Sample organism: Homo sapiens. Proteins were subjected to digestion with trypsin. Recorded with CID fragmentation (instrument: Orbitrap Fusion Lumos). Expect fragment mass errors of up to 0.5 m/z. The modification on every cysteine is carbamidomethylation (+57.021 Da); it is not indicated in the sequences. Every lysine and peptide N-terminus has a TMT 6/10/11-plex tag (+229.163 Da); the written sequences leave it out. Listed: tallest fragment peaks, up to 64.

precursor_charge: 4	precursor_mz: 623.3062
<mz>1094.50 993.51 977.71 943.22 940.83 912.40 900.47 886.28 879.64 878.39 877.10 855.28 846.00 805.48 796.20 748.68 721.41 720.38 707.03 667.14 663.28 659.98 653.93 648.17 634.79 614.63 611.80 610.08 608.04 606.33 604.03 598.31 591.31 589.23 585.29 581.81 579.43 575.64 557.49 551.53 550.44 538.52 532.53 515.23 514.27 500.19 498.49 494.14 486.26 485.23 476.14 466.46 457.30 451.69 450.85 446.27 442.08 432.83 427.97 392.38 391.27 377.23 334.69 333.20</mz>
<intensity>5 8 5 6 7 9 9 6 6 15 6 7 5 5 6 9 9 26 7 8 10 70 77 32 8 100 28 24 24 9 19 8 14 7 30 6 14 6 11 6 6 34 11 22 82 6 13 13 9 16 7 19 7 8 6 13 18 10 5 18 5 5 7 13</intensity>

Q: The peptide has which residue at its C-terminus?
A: R = arginine.

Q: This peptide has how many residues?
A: A total of 21 residues.

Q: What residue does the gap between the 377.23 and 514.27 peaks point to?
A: They sit 137.04 apart, and that matches histidine (H) (residue mass 137.06).

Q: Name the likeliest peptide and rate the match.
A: FHPGDVIYHTTDGTGGCISAR
Est. probability: 0.99

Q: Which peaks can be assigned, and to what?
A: 514.27 is b2, 659.98 is y19 3+, 538.52 is b12 3+, 648.17 is b9 2+, 720.38 is y7, 610.08 is b15 3+, 515.23 is b2 isotope, 466.46 is b10 3+, 392.38 is b5 2+, 878.39 is y9, 591.31 is b14 3+, 498.49 is b7 2+, 333.20 is y3, 446.27 is y4, 557.49 is b13 3+, 663.28 is y6, 606.33 is y5, 912.40 is y17 2+, 721.41 is y7 isotope, 993.51 is y10, 598.31 is y12 2+, 334.69 is b4 2+, 377.23 is b1, 1094.50 is y11

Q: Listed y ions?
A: y3, y4, y5, y6, y7, y9, y10, y11, y12, y17 and y19.